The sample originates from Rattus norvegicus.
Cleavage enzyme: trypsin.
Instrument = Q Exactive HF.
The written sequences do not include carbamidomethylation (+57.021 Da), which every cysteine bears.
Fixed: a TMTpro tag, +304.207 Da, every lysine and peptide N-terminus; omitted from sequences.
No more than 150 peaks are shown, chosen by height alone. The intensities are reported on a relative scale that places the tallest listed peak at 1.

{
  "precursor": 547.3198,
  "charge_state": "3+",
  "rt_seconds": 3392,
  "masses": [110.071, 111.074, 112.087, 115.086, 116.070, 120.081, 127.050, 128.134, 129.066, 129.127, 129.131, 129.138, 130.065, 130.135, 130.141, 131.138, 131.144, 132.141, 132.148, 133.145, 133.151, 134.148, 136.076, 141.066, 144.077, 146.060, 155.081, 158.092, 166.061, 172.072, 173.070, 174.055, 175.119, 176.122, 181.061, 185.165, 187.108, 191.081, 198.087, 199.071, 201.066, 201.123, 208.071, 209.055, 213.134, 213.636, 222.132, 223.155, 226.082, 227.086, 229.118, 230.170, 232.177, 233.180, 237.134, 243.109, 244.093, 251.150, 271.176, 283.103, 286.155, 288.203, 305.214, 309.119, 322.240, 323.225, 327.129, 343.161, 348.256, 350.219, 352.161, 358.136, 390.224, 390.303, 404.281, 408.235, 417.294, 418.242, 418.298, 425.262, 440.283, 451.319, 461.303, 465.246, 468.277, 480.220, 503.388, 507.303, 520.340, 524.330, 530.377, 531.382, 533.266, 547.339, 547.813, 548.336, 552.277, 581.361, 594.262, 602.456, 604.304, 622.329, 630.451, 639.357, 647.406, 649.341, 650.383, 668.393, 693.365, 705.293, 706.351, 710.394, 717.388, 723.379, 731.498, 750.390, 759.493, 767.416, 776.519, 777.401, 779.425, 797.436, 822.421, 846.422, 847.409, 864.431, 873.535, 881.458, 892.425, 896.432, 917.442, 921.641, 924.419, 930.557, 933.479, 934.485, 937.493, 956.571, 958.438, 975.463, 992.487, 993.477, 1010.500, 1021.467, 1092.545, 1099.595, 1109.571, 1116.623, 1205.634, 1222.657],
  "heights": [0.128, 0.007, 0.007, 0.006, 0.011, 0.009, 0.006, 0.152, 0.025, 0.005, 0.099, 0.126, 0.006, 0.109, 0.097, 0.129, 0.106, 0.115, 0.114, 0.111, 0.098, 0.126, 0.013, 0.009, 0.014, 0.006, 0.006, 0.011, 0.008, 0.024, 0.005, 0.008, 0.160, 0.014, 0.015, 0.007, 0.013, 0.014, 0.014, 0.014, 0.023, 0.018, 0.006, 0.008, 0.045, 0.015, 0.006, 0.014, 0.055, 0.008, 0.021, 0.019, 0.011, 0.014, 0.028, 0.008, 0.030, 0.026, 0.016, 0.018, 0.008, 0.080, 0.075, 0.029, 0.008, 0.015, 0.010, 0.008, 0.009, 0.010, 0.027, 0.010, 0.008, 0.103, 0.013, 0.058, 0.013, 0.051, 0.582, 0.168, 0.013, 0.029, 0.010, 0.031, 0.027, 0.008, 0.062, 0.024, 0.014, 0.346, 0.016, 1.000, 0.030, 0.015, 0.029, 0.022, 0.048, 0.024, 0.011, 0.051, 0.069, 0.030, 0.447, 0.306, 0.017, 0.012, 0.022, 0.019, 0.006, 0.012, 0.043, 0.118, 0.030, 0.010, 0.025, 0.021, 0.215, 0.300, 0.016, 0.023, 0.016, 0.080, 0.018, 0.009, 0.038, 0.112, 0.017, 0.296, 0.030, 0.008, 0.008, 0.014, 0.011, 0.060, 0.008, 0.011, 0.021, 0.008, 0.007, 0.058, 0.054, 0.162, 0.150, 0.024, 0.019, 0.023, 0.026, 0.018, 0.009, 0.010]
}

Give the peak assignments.
175.12 (y1 +R) | 288.20 (y2 +L) | 425.26 (y3 +H) | 213.13 (y3++) | 524.33 (y4 +V) | 639.36 (y5 +D) | 710.39 (y6 +A) | 767.42 (y7 +G) | 881.46 (y8 +N) | 1010.50 (y9 +E) | 1109.57 (y10 +V) | 1222.66 (y11 +L) | 418.30 (b1 +L) | 531.38 (b2 +L) | 630.45 (b3 +V) | 759.49 (b4 +E) | 873.54 (b5 +N) | 930.56 (b6 +G) | 1116.62 (b8 +AD) | 158.09 (y1-NH3) | 271.18 (y2-NH3) | 408.24 (y3-NH3) | 507.30 (y4-NH3) | 622.33 (y5-NH3) | 693.37 (y6-NH3) | 750.39 (y7-NH3) | 864.43 (y8-NH3) | 992.49 (y9-H2O) | 993.48 (y9-NH3) | 1092.55 (y10-NH3) | 1205.63 (y11-NH3) | 1099.60 (b8-NH3) | 390.30 (a1) | 503.39 (a2) | 602.46 (a3) | 731.50 (a4) | 129.07 (internal-GA) | 144.08 (internal-NG-CO) | 172.07 (internal-NG) | 201.12 (internal-VE-CO) | 223.16 (internal-HL-CO) | 226.08 (internal-EN-H2O) | 229.12 (internal-VE) | 237.13 (internal-VH) | 243.11 (internal-NGA) | 244.09 (internal-EN) | 251.15 (internal-HL) | 343.16 (internal-VEN) | 350.22 (internal-VHL) | 352.16 (internal-DVH) | 358.14 (internal-NGAD) | 465.25 (internal-DVHL) | 110.07 (imm. H) | 112.09 (imm. R-NH3) | 305.21 (whole tag) | 128.13 (reporter ion) | 129.13 (reporter ion) | 129.13 (reporter ion) | 129.14 (reporter ion) | 130.14 (reporter ion) | 130.14 (reporter ion) | 131.14 (reporter ion) | 131.14 (reporter ion) | 132.14 (reporter ion) | 132.15 (reporter ion) | 133.15 (reporter ion) | 133.15 (reporter ion) | 134.15 (reporter ion) | 111.07 (imm. H M+1) | 176.12 (y1 M+1) | 213.64 (y3++ M+1) | 227.09 (internal-EN-H2O M+1)

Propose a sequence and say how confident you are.
- LLVENGADVHLR, probability 0.99

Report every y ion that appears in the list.
y1, y2, y3, y4, y5, y6, y7, y8, y9, y10 and y11.